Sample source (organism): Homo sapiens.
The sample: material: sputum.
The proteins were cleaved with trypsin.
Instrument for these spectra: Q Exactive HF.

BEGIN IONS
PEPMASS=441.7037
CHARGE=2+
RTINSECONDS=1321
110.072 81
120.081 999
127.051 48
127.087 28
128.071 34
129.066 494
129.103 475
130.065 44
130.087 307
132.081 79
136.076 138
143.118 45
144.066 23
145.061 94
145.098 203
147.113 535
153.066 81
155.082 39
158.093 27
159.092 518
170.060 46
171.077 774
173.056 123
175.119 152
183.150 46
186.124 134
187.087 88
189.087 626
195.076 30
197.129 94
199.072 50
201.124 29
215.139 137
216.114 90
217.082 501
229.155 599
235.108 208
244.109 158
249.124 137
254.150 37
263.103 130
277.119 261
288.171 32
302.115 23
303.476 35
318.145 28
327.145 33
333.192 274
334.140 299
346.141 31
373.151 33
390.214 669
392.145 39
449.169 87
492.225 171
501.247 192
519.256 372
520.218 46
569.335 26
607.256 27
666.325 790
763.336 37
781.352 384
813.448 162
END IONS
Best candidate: TDFEGWK [confident, 99%]
Mods: none
Elemental formula: C41H55N9O13
Precursor mass error: +1.0 ppm
Cleavages seen: 6 of 6
Protein match: Galectin-3-binding protein (LGALS3BP, Q08380)
Taxon: Homo sapiens
Stretches of unproven order: none
Assigned peaks: Imm-F 120.081; y1-H2O 129.103; y1-NH3 130.087; y1 147.113; Imm-W 159.092; a2 189.087; b2-H2O 199.072; int(GW-CO) 216.114; b2 217.082; int(DF-CO) 235.108; int(GW) 244.109; int(FE-CO) 249.124; int(DF) 263.103; int(FE) 277.119; y2 333.192; int(FEG) 334.140; b3-H2O 346.141; int(EGW) 373.151; y3 390.214; int(DFE) 392.145; int(DFEG) 449.169; y4-H2O 501.247; y4 519.256; int(FEGW) 520.218; y5 666.325; y6-H2O 763.336; y6 781.352